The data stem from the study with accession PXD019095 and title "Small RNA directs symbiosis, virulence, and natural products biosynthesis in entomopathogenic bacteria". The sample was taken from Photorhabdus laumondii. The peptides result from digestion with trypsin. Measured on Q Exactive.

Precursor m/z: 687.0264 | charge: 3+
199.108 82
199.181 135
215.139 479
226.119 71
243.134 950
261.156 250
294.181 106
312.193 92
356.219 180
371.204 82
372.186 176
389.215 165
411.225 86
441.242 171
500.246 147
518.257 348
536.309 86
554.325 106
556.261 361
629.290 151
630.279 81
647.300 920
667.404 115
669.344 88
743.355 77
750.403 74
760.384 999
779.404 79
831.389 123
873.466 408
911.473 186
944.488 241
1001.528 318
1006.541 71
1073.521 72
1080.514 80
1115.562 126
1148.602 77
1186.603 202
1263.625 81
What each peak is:
m/z 261.16: y2 +NK
m/z 389.22: y3 +Q
m/z 518.26: y4 +E
m/z 647.30: y5 +E
m/z 760.38: y6 +L
m/z 873.47: y7 +L
m/z 1001.53: y9 +GA
m/z 1148.60: y10 +F
m/z 1263.63: y11 +D
m/z 243.13: b2 +LE
m/z 356.22: b3 +L
m/z 667.40: b6 +PTL
m/z 911.47: b8 +ED
m/z 1115.56: b10 +FG
m/z 1186.60: b11 +A
m/z 371.20: y3-H2O
m/z 372.19: y3-NH3
m/z 500.25: y4-H2O
m/z 629.29: y5-H2O
m/z 630.28: y5-NH3
m/z 743.36: y6-NH3
m/z 536.31: b5-H2O
m/z 215.14: a2
m/z 199.11: int. PT
m/z 294.18: int. LPT-H2O
m/z 312.19: int. LPT
m/z 441.24: int. ELPT
m/z 556.26: int. PTLED
Call: LELPTLEDFGALLEEQNK
Match confidence: 99%
Other possibilities: nothing close
Modifications: none; Elemental formula: C92H147N21O32; Monoisotopic mass: 2058.0521 Da; Share of listed intensity explained: 86%; Backbone bonds with an ion: 13 of 17; Protein: Pyruvate dehydrogenase E1 component (aceE, A0A6L9JKQ6); Location: 474-491; Taxon: Photorhabdus laumondii; Order not fixed by the main ion series: L1-E2, P4-L6, N17-K18